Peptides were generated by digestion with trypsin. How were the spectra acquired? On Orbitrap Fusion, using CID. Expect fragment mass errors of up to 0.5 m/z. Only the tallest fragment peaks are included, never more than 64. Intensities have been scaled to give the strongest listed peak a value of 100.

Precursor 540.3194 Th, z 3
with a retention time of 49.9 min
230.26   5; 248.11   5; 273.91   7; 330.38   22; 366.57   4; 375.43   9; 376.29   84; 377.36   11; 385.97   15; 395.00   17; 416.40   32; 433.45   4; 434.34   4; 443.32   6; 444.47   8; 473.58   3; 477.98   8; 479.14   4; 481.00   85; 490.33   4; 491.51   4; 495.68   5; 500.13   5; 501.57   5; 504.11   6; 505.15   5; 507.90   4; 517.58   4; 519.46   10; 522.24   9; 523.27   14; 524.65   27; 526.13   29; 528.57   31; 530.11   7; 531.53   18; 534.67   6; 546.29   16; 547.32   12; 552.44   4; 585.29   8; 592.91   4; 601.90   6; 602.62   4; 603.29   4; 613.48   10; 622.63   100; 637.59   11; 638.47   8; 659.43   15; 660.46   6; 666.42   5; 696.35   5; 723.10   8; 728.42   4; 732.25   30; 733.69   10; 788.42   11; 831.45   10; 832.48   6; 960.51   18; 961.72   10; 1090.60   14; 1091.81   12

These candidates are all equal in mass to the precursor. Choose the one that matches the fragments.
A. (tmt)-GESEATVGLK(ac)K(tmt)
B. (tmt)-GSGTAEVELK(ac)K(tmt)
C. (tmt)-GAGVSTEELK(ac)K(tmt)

The answer is B. Series b and y, matched ions: 10 for A, 14 for B and 12 for C.

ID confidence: 99%
Fragment matches: 376.29: y1 +K(tmt) | 546.29: y2 +K(ac) | 659.43: y3 +L | 330.38: y3 2+ | 788.42: y4 +E | 395.00: y4 2+ | 444.47: y5 2+ +V | 603.29: b5 | 732.25: b6 +E | 831.45: b7 +V | 416.40: b7 2+ | 960.51: b8 +E | 481.00: b8 2+ | 622.63: b10 2+ +LK(ac) | 585.29: b5-H2O | 613.48: b10-H2O 2+ | 528.57: b9-H2O 2+ or y2-H2O | 377.36: y1 13C | 660.46: y3 13C | 832.48: b7 13C